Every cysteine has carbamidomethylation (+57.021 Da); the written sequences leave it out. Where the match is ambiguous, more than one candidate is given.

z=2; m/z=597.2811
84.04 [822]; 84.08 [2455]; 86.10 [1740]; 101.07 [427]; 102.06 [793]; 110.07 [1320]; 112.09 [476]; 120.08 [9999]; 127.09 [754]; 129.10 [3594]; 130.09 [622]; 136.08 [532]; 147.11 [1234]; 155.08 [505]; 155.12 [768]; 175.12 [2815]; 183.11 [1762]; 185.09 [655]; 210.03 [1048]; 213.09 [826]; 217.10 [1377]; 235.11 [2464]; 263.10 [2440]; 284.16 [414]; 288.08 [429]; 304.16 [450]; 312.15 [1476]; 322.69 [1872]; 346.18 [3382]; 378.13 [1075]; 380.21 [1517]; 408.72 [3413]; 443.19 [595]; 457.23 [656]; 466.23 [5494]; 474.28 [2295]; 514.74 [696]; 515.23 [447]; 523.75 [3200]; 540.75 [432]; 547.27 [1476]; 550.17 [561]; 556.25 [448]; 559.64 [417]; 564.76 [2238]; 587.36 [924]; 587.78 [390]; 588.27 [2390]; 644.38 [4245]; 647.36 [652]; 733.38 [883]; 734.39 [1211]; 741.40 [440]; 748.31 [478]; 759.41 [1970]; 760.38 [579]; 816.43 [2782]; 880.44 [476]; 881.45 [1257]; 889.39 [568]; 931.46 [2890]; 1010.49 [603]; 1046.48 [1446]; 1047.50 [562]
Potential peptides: {"FDDGN[+0.9840]GLKGNR": "confident"}
Modifications: deamidation on N5; Formula: C49H76N16O19; Calculated monoisotopic mass: 1192.5473 Da; Mass error: +0.3 ppm; Share of listed intensity explained: 66%; Backbone bonds with an ion: 9 of 10; Observed mass: 1192.548 Da; Residues the ladder does not order: G9-N10
Identified fragments: 84.08 imm. K-NH3; 86.10 imm. L/I; 112.09 imm. R-NH3; 120.08 imm. F; 175.12 y1; 235.11 a2; 263.10 b2; 288.08 int. DDG; 322.69 y6^2; 346.18 y3; 378.13 b3; 380.21 y7^2; 408.72 y8^2; 457.23 y9-H2O^2; 466.23 y9^2; 474.28 y4; 514.74 y10-H2O^2; 515.23 y10-NH3^2; 523.75 y10^2; 550.17 b5; 587.36 y5; 588.27 precursor-H2O^2; 644.38 y6; 759.41 y7; 816.43 y8; 931.46 y9; 1046.48 y10

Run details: This sample is of Homo sapiens origin. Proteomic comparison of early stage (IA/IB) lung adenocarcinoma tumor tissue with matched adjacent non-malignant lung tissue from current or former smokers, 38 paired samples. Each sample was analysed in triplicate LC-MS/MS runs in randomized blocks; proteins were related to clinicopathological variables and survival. Sample details: material: lung tissue; clinical group: adjacent non-malignant lung tissue; method: nanoLC-MS/MS, Q Exactive Plus, data-dependent, label-free. Method used for fragmentation: HCD.